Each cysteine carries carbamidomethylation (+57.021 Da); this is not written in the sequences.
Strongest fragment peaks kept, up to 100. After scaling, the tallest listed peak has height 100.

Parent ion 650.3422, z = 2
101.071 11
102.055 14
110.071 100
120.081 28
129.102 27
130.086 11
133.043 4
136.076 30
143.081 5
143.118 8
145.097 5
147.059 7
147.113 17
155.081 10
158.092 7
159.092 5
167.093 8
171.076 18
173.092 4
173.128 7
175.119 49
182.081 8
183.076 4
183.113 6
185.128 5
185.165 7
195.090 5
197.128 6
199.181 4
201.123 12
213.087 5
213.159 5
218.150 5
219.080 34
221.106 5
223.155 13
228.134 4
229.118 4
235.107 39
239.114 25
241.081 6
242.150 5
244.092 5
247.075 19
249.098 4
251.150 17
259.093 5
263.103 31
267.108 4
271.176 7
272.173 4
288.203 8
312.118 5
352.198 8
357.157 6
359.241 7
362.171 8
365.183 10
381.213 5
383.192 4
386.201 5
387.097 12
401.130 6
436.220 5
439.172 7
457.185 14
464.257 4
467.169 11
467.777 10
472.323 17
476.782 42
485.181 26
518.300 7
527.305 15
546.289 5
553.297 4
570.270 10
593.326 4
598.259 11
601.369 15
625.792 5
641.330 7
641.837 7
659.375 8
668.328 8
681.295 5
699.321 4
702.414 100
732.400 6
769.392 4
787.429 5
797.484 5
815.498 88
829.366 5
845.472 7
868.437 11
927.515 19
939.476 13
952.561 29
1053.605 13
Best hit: DMTHLTELALR
Confidence: 99%
Molecular formula: C55H94N16O18S
Mass error: +3.5 ppm
Bond coverage: 9 of 10
Protein: VPS35 endosomal protein-sorting factor-like (VPS35L, Q7Z3J2)
Residues: 946-956
Species: Homo sapiens
Stretches of unproven order: D1-M2
Fragment ions: immonium H 110.071; y6 702.414; y7 815.498; y1 175.119; y8^2 476.782; a2 219.080; y8 952.561; b4 485.181; internal-TH 239.114; b2 247.075; internal-HL 251.150; y4 472.323; y9^2 527.305; y5 601.369; a4 457.185; immonium E 102.055; y9 1053.605; internal-HL-28 223.155; b4-18 467.169; b5 598.259; y8-18^2 467.777; a5 570.270; internal-THL 352.198; y2 288.203; precursor-18^2+i 641.837; precursor-18^2 641.330; y1-17 158.092; y3 359.241; y2-17 271.176; y9-18^2 518.300; y7-18 797.484; internal-LA 185.128; b6-18 681.295

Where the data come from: Organism: Homo sapiens. Sample details: run type: fraction series; strain: HCCLM3; material: cells; health: hepatocellular carcinoma; method: Q Exactive, data-dependent LC-MS/MS. These are HCD spectra.